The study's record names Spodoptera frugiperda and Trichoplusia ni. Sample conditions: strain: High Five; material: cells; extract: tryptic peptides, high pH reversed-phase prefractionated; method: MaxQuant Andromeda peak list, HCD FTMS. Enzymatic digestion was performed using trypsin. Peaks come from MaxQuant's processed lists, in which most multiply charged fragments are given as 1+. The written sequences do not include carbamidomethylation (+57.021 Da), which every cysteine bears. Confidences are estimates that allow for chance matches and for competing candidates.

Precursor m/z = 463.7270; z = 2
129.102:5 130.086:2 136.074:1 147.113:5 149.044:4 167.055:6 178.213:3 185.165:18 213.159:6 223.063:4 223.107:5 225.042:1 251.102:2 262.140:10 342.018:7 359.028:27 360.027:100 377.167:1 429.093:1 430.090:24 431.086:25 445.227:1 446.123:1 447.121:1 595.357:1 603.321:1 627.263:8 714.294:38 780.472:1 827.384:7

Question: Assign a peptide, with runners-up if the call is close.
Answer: VLSYSDDK (firm, 99%)

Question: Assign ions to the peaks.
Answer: 129.102 (y1-H2O), 130.086 (y1-NH3), 136.074 (imm. Y), 147.113 (y1), 185.165 (a2), 213.159 (b2), 262.140 (y2), 377.167 (y3), 627.263 (y5), 714.294 (y6), 827.384 (y7)